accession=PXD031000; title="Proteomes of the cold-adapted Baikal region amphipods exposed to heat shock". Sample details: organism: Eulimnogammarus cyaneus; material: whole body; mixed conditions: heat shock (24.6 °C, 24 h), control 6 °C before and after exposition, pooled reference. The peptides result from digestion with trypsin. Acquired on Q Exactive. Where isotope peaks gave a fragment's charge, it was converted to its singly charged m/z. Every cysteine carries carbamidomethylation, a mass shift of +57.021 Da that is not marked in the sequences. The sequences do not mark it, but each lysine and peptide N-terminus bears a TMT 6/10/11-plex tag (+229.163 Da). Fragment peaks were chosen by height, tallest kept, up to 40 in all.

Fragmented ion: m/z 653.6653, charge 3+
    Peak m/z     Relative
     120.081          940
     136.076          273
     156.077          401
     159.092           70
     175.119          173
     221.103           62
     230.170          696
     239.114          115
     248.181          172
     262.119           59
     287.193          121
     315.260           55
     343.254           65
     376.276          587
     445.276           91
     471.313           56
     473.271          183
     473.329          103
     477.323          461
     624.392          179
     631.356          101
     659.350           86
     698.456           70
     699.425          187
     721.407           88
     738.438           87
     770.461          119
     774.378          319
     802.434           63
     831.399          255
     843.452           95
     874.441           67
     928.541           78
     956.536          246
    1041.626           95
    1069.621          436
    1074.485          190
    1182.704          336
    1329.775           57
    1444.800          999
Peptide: GWWDGAGDFNFTK
Confidence in the match: confident
Competing matches: none
Modified residues: only the fixed ones | Error: +0.6 ppm | Residues the ladder does not order: A6-D8
Ions assigned: immonium F (120.08), immonium W (159.09), tag ion (230.17), FN internal (262.12), b1 (287.19), y1 (376.28), a2 (445.28), b2 (473.27), y2 (477.32), y3 (624.39), a3 (631.36), b3 (659.35), y4-NH3 (721.41), y4 (738.44), b4 (774.38), b5 (831.40), b8 (1074.49)